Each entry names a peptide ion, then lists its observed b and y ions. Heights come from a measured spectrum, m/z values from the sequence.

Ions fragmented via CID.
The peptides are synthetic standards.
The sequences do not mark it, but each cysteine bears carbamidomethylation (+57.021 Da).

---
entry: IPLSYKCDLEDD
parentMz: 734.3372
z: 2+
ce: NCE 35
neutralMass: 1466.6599
mzs: [677.795,667.818,610.305,702.419,1144.446,1219.603,1090.560,1257.530,894.351,1057.414,977.476,574.324,249.072,629.269,324.228,1354.583,489.242,411.260,491.198,606.225,378.114,766.256,862.449,572.727,211.144,529.211,1334.630,447.679]
intensities: [100.0,89.8,30.1,25.7,23.9,20.3,18.5,14.5,12.4,11.7,11.1,4.9,4.4,4.4,4.1,3.5,2.7,2.6,2.6,2.6,2.5,2.0,1.6,1.4,1.3,1.2,0.2,0.2]
label: ["y11++","b11++","b10++","b6","y9","b10","b9","y10","y7","y8","b8","b5","y2","y10++","b3","y11","b8++","b4","y4","y5","y3","y6","b7","y9++","b2","y8++","b11","y7++"]

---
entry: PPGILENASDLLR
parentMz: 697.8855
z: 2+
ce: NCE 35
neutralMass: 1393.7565
mzs: [649.359,994.484,1030.553,401.287,917.469,788.426,1200.658,674.383,603.346,1297.711,607.345,365.218,478.302,1143.637,516.314,1220.652,1107.568,252.134,721.388,792.425,879.457,288.203,600.833,572.322,459.238]
intensities: [100.0,55.2,53.3,46.2,44.5,34.4,18.9,16.5,14.8,13.3,13.1,12.4,9.2,6.1,5.6,5.4,5.0,4.0,2.4,2.4,1.9,1.7,0.5,0.4,0.1]
label: ["y12++","b10","y9","y3","y8","y7","y11","y6","y5","y12","b6","b4","b5","y10","y4","b12","b11","b3","b7","b8","b9","y2","y11++","y10++","y8++"]

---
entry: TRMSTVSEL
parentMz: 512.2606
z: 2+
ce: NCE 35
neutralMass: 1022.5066
mzs: [446.713,892.419,676.345,348.177,763.377,577.276,766.365,476.229,261.145,258.156,382.192,389.197,548.293,635.325,338.676,922.466,289.142]
intensities: [100.0,52.2,48.0,20.4,19.0,6.4,4.4,4.0,3.5,2.8,2.7,2.3,1.9,1.1,0.4,0.1,0.1]
label: ["b8++","b8","b6","y3","b7","b5","y7","b4","y2","b2","b7++","b3","y5","y6","b6++","y8","b5++"]

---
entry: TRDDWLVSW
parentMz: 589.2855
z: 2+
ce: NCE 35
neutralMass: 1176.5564
mzs: [886.442,292.129,973.474,205.097,787.373,487.241,391.198,674.289,504.282,488.210,690.361,443.725,373.183,538.762,258.156,920.415,394.190,805.388,337.648]
intensities: [100.0,65.3,32.3,20.7,15.3,9.9,8.8,6.6,5.0,2.5,2.4,2.2,1.9,1.8,1.0,0.7,0.5,0.5,0.1]
label: ["b7","y2","b8","y1","b6","b8++","y3","b5","y4","b4","y5","b7++","b3","y8++","b2","y7","b6++","y6","b5++"]

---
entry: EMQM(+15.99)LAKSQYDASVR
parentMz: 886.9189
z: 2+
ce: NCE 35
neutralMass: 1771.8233
mzs: [822.398,925.437,1124.569,1053.532,432.257,1341.581,838.405,1237.654,710.347,692.848,720.305,756.877,547.283,649.268,361.219,1384.689,1063.491,536.184,848.400,935.432,1226.554,389.149,619.330,1598.719,527.270,1412.618,562.788,1499.651,468.220,261.090,750.329,274.187,613.781,532.249,671.294,463.222,1512.748,424.704]
intensities: [100.0,67.3,39.2,36.9,31.3,22.3,14.8,12.5,10.4,9.8,7.0,5.9,4.8,3.9,3.4,3.2,2.7,2.4,2.2,2.2,1.8,1.7,1.6,1.4,1.3,1.1,0.9,0.8,0.7,0.6,0.6,0.5,0.5,0.5,0.4,0.4,0.3,0.1]
label: ["y14++","y8","y10","y9","y4","b11","y7","y11","y6","y12++","b6","y13++","y5","b5","y3","y12","b9","b4","b7","b8","b10","b3","y11++","b14","y9++","b12","y10++","b13","b8++","b2","b13++","y2","b10++","b9++","b11++","y8++","y13","b7++"]

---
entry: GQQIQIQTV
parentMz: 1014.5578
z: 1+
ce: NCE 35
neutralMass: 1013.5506
mzs: [668.373,897.479,796.431,555.289,588.335,427.230,829.478,701.419,314.146,347.193,460.277,957.536]
intensities: [100.0,78.5,59.5,19.9,14.6,14.2,7.0,6.1,4.7,1.2,1.0,0.1]
label: ["b6","b8","b7","b5","y5","b4","y7","y6","b3","y3","y4","y8"]

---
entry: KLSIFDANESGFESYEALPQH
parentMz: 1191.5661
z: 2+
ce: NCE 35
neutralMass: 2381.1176
mzs: [381.188,1678.734,1364.612,704.398,944.447,1438.685,1018.520,1277.580,1607.697,1888.860,1817.823,1073.490,1105.552,1793.761,1493.654,1309.642,1688.780,1940.830,1114.031,494.272,1525.717,857.415,565.309,775.435,889.478,1162.574,694.352,1127.519,1220.558,1001.476,589.371,442.302,1070.977,897.384,747.331,909.415,1027.461,844.894,970.919,839.871,719.846,763.362,804.352,553.280,655.325,581.791,639.293]
intensities: [100.0,80.4,67.5,50.0,47.9,43.6,41.2,40.2,38.9,37.5,33.0,32.5,26.8,24.9,22.2,22.2,21.6,21.4,20.7,18.3,17.3,16.1,15.7,15.3,15.3,14.0,12.5,12.3,11.5,11.2,8.5,6.9,5.1,4.2,3.0,2.8,2.8,2.5,2.1,1.9,1.7,1.4,1.3,1.2,0.8,0.6,0.4]
label: ["y3","y15","y12","b6","y8","b13","b9","y11","y14","b17","b16","y9","b10","y16","y13","b12","b15","y17","b20++","y4","b14","y7","y5","b7","b8","b11","y6","y20++","y10","b18++","b5","b4","y19++","y16++","y13++","b16++","y18++","b15++","y17++","y15++","b13++","b14++","y14++","b10++","b12++","b11++","y11++"]

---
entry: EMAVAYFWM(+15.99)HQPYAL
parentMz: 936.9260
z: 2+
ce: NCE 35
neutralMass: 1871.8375
mzs: [871.379,835.860,1410.597,1208.556,1061.487,1371.619,705.802,754.328,812.365,1442.656,728.373,463.255,875.408,1145.479,806.884,665.296,771.366,502.233,998.444,332.127,1282.538,641.773,431.196,721.832,591.314,1541.725,686.313,1612.762,438.208,366.202,1507.650,531.247,1670.713,1741.750,1743.802,261.090]
intensities: [100.0,69.9,28.4,28.2,26.8,20.2,18.4,17.2,16.0,15.9,15.3,12.8,11.4,10.0,9.2,7.8,6.0,5.3,5.0,4.9,3.6,2.9,2.8,2.3,1.9,1.9,1.1,0.7,0.6,0.4,0.3,0.3,0.2,0.1,0.1,0.1]
label: ["b14++","b13++","b11","y9","y8","y10","b11++","b12++","b7","y11","y6","y4","y7","b9","y13++","b6","y12++","b5","b8","b3","b10","b10++","b4","y11++","y5","y12","y10++","y13","y7++","y3","b12","y8++","b13","b14","y14","b2"]

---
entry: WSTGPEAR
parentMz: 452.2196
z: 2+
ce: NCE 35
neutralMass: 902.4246
mzs: [630.321,529.241,529.273,274.119,246.156,472.251,717.353,175.119,236.629,375.166,375.199,432.188,315.664,658.283,265.140,359.180,729.320]
intensities: [100.0,38.9,38.9,35.9,29.4,22.0,19.3,7.7,7.6,5.9,5.9,5.0,4.8,3.6,2.8,0.7,0.6]
label: ["y6","b5","y5","b2","y2","y4","y7","y1","y4++","b3","y3","b4","y6++","b6","y5++","y7++","b7"]